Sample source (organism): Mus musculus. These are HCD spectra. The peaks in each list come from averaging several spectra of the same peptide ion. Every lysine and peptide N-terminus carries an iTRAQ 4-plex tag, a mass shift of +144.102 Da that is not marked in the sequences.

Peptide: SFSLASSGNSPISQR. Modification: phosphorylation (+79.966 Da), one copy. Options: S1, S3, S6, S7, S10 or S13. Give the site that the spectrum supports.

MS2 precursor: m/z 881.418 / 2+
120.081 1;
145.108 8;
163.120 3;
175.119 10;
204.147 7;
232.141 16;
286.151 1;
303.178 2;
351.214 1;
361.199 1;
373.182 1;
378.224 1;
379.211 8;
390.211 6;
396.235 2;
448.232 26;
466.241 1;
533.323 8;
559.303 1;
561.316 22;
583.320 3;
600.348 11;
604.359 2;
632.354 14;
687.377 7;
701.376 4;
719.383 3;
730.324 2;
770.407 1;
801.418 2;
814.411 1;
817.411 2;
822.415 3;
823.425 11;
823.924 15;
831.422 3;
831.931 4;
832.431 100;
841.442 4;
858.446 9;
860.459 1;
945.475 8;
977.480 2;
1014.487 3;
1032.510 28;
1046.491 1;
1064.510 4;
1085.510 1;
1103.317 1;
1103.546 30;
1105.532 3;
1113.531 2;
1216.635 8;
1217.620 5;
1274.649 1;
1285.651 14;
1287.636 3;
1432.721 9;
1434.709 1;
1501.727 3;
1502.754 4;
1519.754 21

When tested against b1 at 232.141 and b2 at 379.211, the placement at S3 holds and the placement at S1 does not. S3, not S6, is consistent with y10 at 1032.510, y11 at 1103.546 and y12 at 1216.635. The evidence from y9 at 945.475, y10 at 1032.510 and y11 at 1103.546 fits S3 and not S7. Modified at S3: SFS(+79.97)LASSGNSPISQR.

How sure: confident
Fragment ions: 120.081 imm F, 145.108 whole tag, 175.119 y1, 204.147 a1, 232.141 b1, 286.151 y2-NH3, 303.178 y2, 351.214 a2, 361.199 b2-H2O, 373.182 y3-NH3, 379.211 b2, 390.211 y3, 448.232 b3-H3PO4, 561.316 b4-H3PO4, 583.320 y5-NH3, 600.348 y5, 632.354 b5-H3PO4, 687.377 y6, 719.383 b6-H3PO4, 730.324 b5, 801.418 y7, 832.431 parent-H3PO4++, 858.446 y8, 945.475 y9, 977.480 b9-H3PO4, 1032.510 y10, 1064.510 b10-H3PO4, 1103.546 y11, 1216.635 y12, 1217.620 y12 isotope, 1274.649 b12-H3PO4, 1285.651 y13-H3PO4, 1432.721 y14-H3PO4